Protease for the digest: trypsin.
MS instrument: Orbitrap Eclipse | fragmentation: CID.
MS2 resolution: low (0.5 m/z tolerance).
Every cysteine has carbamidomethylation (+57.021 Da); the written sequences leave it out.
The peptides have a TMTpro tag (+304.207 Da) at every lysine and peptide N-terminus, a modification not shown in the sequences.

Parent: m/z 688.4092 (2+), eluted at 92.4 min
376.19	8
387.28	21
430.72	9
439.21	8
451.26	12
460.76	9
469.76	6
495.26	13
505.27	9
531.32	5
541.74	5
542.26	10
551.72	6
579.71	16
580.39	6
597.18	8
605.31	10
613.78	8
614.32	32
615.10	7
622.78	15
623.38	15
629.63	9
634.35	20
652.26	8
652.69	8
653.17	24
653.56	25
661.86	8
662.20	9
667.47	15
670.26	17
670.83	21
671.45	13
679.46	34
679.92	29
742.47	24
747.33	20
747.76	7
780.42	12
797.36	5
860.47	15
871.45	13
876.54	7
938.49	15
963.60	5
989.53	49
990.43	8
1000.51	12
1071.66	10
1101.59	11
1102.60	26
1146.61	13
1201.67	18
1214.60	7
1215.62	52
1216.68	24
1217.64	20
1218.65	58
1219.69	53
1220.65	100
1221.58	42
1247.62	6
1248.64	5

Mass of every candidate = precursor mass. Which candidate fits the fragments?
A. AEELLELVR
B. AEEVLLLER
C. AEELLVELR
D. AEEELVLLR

The answer is A, AEELLELVR. In terms of matched b and y ions, the counts are 13 for A, 7 for B, 10 for C and 9 for D.

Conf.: very strong, 99%
Annotation: b1 at 376.19; y3 at 387.28; b2 at 505.27; b3 at 634.35; parent-18(2+) at 679.46; y6 at 742.47; b4 at 747.33; b5 at 860.47; y7 at 871.45; b6 at 989.53; b6 iso1 at 990.43; y8 at 1000.51; b7 at 1102.60; b8 at 1201.67